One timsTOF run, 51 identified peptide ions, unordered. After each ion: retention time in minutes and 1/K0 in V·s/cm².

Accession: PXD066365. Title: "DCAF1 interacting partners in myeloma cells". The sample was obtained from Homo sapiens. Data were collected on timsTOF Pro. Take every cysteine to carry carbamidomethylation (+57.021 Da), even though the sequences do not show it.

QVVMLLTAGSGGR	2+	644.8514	69.6	0.913
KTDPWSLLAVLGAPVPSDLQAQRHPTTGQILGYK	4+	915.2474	104.2	1.079
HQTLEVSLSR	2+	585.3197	45.5	0.888
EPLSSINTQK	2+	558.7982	40.6	0.863
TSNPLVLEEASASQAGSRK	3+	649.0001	58.7	0.910
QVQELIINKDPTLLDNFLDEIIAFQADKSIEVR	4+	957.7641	115.9	1.120
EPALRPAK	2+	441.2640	48.8	0.802
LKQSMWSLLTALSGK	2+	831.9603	101.2	1.088
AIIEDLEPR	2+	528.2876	67.8	0.826
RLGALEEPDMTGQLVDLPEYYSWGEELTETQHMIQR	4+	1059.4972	109.2	1.098
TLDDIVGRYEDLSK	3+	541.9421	84.3	0.789
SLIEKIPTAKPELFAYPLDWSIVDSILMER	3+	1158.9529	115.0	1.114
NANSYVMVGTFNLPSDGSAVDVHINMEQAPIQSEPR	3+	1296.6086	100.7	1.121
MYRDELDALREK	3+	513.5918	53.0	0.802
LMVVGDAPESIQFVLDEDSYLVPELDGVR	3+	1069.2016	117.7	1.104
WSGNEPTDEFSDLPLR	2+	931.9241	90.7	1.048
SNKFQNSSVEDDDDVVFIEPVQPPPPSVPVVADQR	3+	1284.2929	95.2	1.143
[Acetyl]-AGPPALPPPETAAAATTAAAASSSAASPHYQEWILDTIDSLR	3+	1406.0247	114.8	1.334
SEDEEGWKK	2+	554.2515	64.1	0.849
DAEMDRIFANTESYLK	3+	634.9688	95.3	0.866
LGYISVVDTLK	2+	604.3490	87.5	0.949
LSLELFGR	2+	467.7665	88.0	0.810
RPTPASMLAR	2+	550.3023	40.8	0.864
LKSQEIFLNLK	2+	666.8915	68.9	0.974
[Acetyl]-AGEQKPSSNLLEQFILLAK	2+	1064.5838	111.6	1.246
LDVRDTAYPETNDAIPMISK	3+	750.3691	83.7	0.888
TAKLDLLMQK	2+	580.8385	56.8	0.894
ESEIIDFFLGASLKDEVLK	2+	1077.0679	111.3	1.277
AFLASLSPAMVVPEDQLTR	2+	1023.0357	102.0	1.172
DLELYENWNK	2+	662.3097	82.8	0.924
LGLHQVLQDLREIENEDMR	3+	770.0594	101.7	0.955
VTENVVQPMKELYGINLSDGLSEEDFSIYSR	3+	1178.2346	106.7	1.106
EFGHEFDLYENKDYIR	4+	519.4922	77.7	0.841
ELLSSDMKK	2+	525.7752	37.0	0.849
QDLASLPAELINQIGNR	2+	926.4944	106.8	1.105
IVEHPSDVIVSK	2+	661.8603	59.8	0.950
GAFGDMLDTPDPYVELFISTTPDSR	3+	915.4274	113.9	1.105
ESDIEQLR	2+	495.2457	43.5	0.800
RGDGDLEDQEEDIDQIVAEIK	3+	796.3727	99.4	0.902
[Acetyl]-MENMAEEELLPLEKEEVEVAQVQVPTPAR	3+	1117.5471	111.5	1.221
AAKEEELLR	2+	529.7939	35.1	0.840
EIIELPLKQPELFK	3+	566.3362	94.6	0.888
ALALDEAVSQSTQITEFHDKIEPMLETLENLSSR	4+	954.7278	111.7	1.091
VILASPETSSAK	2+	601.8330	45.7	0.893
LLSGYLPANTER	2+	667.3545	67.5	0.934
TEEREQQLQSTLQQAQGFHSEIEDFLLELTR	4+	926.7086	113.2	1.074
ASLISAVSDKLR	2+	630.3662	71.8	0.958
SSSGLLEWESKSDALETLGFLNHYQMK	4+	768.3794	103.6	0.951
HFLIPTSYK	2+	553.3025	59.6	0.880
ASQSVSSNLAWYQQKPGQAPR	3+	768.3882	60.8	0.912
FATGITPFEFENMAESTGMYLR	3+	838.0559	110.4	1.030